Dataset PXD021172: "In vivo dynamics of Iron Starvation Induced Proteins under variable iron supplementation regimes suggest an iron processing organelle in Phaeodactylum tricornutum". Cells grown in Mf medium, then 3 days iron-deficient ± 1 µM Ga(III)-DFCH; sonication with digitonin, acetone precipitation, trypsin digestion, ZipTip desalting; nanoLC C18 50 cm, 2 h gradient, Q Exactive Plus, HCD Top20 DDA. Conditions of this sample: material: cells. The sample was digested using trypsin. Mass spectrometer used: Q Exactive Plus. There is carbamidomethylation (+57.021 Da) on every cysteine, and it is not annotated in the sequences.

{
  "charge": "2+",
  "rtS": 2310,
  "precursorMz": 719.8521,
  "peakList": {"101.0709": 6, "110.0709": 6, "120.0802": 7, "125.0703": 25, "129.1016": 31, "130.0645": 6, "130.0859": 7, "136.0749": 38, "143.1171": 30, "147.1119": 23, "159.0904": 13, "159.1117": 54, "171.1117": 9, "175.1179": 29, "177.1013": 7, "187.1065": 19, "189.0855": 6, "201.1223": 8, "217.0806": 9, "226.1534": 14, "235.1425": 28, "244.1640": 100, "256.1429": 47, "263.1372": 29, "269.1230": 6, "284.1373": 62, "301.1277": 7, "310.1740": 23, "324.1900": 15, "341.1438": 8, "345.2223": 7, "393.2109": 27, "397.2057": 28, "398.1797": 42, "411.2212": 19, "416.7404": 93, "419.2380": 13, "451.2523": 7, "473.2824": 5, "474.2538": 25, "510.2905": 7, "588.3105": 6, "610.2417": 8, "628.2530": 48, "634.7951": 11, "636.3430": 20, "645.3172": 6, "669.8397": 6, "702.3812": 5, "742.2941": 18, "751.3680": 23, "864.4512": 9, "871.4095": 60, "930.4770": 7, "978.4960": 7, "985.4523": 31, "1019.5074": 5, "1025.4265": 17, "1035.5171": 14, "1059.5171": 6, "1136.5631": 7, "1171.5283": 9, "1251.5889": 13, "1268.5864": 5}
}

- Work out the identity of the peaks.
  {"y1-H2O": 129.1016, "y1-NH3": 130.0859, "a2": 143.1171, "y1": 147.1119, "immonium W": 159.0904, "b2": 171.1117, "y2-H2O": 226.1534, "y2": 244.1640, "internal NPE": 341.1438, "internal PWN": 398.1797, "internal PENATD": 628.2530, "y11^2": 634.7951, "y6": 645.3172, "y8": 871.4095, "y9": 985.4523, "y10": 1171.5283, "y11": 1268.5864}

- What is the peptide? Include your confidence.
  AVPWNPENATDPK [99%]

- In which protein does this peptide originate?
  acireductone dioxygenase (Fe(2+)-requiring) (PHATRDRAFT_25000, B7FQT4), residues 89 to 101.